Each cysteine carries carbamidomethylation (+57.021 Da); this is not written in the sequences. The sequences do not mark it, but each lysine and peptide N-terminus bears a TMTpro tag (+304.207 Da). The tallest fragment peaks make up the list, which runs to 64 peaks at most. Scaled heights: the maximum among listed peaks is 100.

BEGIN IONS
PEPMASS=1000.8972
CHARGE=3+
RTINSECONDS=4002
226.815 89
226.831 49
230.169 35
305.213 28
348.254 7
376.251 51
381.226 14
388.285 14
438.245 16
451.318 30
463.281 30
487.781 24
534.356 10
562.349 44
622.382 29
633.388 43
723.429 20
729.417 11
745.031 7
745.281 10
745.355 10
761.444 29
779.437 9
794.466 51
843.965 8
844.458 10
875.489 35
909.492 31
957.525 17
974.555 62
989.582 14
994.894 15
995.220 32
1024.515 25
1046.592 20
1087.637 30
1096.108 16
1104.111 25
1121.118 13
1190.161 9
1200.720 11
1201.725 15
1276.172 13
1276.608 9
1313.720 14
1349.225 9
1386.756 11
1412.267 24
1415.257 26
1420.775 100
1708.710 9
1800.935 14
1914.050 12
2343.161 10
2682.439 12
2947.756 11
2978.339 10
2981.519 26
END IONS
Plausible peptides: {"ASVAQNVILNETKDDATGNK": "99%"}
Modified residues: only the fixed ones; Molecular formula: C110[13C]21H221N29[15N]6O43; Calculated mass: 2999.6709 Da; Precursor mass error: -0.4 ppm; Explained intensity: 55%; Bond coverage: 17 of 19; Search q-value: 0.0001; Protein match: Major outer membrane protein (Bd0427, Q6MQN4); Position in protein: 286-305; Species: Bdellovibrio bacteriovorus; Measured neutral mass: 2999.670 Da
What each peak is: 451.32 y1 | 622.38 y3 | 723.43 y4 | 794.47 y5 | 909.49 y6 | 1024.52 y7 | 779.44 y9²⁺ | 843.97 y10²⁺ | 1800.94 y11 | 1914.05 y12 | 957.53 y12²⁺ | 376.25 b1 | 463.28 b2 | 562.35 b3 | 633.39 b4 | 761.44 b5 | 875.49 b6 | 974.56 b7 | 1087.64 b8 | 1200.72 b9 | 1046.59 b14²⁺ | 1104.11 b15²⁺ | 1190.16 b17²⁺ | 348.25 a1 | 534.36 a3 | 994.89 parent-H2O³⁺ | 995.22 parent-NH3³⁺ | 305.21 whole tag | 1201.73 b9 iso1

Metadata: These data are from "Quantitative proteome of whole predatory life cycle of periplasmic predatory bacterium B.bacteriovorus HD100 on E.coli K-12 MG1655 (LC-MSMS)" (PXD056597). The sample was taken from Bdellovibrio bacteriovorus HD100. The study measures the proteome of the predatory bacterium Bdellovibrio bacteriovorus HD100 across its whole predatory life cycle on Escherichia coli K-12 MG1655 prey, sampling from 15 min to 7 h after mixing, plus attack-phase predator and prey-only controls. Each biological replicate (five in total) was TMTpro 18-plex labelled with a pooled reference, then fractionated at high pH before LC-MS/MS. The sample: strain: HD100 and K-12 MG1655; material: cell pellet; genotype: wild type; medium: Ca/HEPES buffer. Cleaved with trypsin. The mass spectrometer was Orbitrap Fusion Lumos.